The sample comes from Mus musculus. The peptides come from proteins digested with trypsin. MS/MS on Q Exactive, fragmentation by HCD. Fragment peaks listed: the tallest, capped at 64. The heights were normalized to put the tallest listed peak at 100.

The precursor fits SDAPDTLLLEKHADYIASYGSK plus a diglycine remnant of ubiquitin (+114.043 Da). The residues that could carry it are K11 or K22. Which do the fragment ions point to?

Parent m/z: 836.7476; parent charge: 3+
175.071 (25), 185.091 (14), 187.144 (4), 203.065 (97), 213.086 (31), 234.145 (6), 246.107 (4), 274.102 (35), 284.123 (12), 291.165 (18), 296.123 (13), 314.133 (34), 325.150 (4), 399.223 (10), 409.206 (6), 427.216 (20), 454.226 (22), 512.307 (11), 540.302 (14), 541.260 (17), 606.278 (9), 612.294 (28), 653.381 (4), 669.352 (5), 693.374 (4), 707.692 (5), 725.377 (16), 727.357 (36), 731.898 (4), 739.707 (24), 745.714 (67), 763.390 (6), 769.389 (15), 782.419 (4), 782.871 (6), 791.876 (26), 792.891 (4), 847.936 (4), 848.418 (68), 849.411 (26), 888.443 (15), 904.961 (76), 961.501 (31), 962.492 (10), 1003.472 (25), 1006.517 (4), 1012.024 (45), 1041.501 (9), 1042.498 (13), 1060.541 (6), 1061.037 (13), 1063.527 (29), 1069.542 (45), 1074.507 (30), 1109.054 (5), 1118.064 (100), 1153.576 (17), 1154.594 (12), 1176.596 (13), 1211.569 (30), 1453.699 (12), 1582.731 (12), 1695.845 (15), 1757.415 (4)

A fit to y6+ at 612.294, y10+ at 1074.507 and y11+ at 1211.569 is obtained with K11 and not with K22. The modification is assigned to K11: SDAPDTLLLEK(+114.04)HADYIASYGSK.

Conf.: 0.99
Assignments: 234.145 [y2+] | 291.165 [y3+] | 454.226 [y4+] | 541.260 [y5+] | 612.294 [y6+] | 725.377 [y7+] | 888.443 [y8+] | 1003.472 [y9+] | 1074.507 [y10+] | 1211.569 [y11+] | 606.278 [y11++] | 1453.699 [y12+] | 727.357 [y12++] | 1582.731 [y13+] | 791.876 [y13++] | 1695.845 [y14+] | 848.418 [y14++] | 904.961 [y15++] | 961.501 [y16++] | 1012.024 [y17++] | 1069.542 [y18++] | 1118.064 [y19++] | 745.714 [y19+++] | 1153.576 [y20++] | 769.389 [y20+++] | 203.065 [b2+] | 274.102 [b3+] | 782.871 [y13-H2O++] | 1060.541 [y18-H2O++] | 1061.037 [y18-NH3++] | 1109.054 [y19-H2O++] | 175.071 [a2+] | 246.107 [a3+] | 185.091 [int. PD-CO] | 213.086 [int. PD] | 284.123 [int. DAP] | 296.123 [int. PDT-H2O] | 314.133 [int. PDT] | 427.216 [int. PDTL] | 540.302 [int. PDTLL] | 653.381 [int. PDTLLL]